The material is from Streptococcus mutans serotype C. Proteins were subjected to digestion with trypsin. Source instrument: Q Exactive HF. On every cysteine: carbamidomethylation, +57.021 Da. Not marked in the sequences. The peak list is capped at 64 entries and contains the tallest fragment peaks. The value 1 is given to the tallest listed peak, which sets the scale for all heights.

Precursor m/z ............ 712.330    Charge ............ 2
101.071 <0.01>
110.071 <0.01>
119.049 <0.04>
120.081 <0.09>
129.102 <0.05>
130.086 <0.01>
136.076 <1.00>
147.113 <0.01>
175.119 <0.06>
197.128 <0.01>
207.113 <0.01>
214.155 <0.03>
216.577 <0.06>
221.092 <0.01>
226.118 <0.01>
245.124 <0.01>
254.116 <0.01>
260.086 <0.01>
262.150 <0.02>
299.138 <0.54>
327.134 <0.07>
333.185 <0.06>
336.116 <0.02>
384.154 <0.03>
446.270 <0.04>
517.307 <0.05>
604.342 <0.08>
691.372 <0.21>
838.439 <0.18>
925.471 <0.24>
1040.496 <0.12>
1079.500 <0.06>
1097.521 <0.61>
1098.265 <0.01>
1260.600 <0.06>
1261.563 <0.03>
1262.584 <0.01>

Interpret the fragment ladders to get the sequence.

The precursor ion (m/z 712.330, charge 2+) has a neutral mass of 1422.645 Da.

y ladder from the C-terminus, baseline water + proton = 19.018:
y1 175.119: +156.101 = R
y2 262.150: +87.031 = S
y3 333.185: +71.035 = A
y4 446.270: +113.085 = L/I
y5 517.307: +71.037 = A
y6 604.342: +87.035 = S
y7 691.372: +87.030 = S
y8 838.439: +147.067 = F
y9 925.471: +87.032 = S
y10 1040.496: +115.025 = D
y11 1097.521: +57.025 = G
From the final y ion to the whole peptide (MH+): 326.13 = perhaps Y + Y

The b series goes from the N-terminus, and its starting value is a proton (1.007):
b2 327.134: +326.127 = perhaps Y + Y
b3 384.154: +57.020 = G

Sequence with mass gaps: [326.127]GDSFSSALASR. Mass does not tell L from I, so L stands for either.

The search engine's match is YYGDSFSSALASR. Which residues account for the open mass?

326.127 = YY (calculated 326.127)
The peptide's calculated mass is 1422.642 Da.

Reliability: firm
Ions assigned:
mz,ion
120.08,imm. F
136.08,imm. Y
175.12,y1
221.09,int YG
245.12,y2-NH3
260.09,int GDS
262.15,y2
299.14,a2
327.13,b2
333.19,y3
336.12,int YGD
384.15,b3
446.27,y4
517.31,y5
604.34,y6
691.37,y7
838.44,y8
925.47,y9
1040.50,y10
1079.50,y11-H2O
1097.52,y11